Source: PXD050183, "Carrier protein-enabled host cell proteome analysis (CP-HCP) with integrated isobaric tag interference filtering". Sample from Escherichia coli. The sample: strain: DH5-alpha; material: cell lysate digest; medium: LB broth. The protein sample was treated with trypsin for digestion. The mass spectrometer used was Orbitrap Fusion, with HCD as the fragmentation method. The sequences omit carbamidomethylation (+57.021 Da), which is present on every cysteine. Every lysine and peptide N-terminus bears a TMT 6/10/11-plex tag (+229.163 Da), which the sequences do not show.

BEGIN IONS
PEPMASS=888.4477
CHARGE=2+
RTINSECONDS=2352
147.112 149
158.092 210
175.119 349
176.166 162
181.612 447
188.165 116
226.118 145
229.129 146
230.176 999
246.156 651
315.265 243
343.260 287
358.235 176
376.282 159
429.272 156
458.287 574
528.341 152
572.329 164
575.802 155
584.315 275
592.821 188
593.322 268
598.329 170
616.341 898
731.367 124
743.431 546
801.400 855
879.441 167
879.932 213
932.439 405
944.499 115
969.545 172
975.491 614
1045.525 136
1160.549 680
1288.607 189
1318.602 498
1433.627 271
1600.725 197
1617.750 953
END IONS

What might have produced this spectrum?
LDNNDMIDQLEAR
Conf.: confident, 99%

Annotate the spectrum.
175.119 y1 +R, 246.156 y2 +A, 616.341 y5 +QLE, 731.367 y6 +D, 975.491 y8 +MI, 1318.602 y11 +NND, 1433.627 y12 +D, 343.260 b1 +L, 458.287 b2 +D, 572.329 b3 +N, 801.400 b5 +ND, 932.439 b6 +M, 1045.525 b7 +I, 1160.549 b8 +D, 1288.607 b9 +Q, 158.092 y1-NH3, 229.129 y2-NH3, 598.329 y5-H2O, 315.265 a1, 879.441 precursor-H2O²⁺, 879.932 precursor-NH3²⁺

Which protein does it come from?
4-hydroxy-3-methylbut-2-en-1-yl diphosphate synthase (flavodoxin) (ispG, P62622), residues 339 to 351.

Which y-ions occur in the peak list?
y1, y2, y5, y6, y8, y11 and y12.

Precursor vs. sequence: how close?
Since the calculated m/z is 888.4434, the error works out to +4.8 ppm.